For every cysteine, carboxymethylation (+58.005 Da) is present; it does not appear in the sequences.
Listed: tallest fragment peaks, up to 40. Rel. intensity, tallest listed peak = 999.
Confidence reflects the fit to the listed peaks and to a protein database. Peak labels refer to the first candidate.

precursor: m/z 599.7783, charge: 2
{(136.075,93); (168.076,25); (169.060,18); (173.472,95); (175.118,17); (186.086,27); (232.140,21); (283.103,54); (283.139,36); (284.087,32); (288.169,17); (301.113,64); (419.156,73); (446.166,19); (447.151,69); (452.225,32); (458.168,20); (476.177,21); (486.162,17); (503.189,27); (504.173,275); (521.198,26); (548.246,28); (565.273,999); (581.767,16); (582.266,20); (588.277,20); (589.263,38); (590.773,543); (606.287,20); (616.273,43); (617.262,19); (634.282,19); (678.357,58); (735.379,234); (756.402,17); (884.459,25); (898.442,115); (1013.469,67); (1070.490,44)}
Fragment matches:
y1+ +R	175.118
y2+ +G	232.140
y4+ +GY	452.225
y5+ +P(+15.99)	565.273
y5++	283.139
y6+ +I	678.357
y7+ +G	735.379
y8+ +Y	898.442
y9+ +D	1013.469
y10+ +G	1070.490
b2+ +QG	186.086
b3+ +D	301.113
b5+ +YG	521.198
b6+ +I	634.282
y5-NH3+	548.246
b2-H2O+	168.076
b2-NH3+	169.060
b3-H2O+	283.103
b3-NH3+	284.087
b4-H2O+	446.166
b4-NH3+	447.151
b5-H2O+	503.189
b5-NH3+	504.173
b6-H2O+	616.273
b6-NH3+	617.262
a6+	606.287
precursor-H2O++	590.773
Y immonium	136.075
Peptide call: QGDYGIP(+15.99)GYGR
Confidence: 0.90
Mods: oxidation on P7
Calculated mass: 1197.5415 Da
Precursor error: +0.5 ppm
Matched intensity: 89%
Cleavages seen: 9 of 10
Stretches of unproven order: G8-Y9

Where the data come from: Organism(s): Sus scrofa. Recorded for this sample: material: small intestinal submucosa; treatment: decellularized (commercial). Protease used: trypsin. Acquisition was done on Orbitrap Fusion.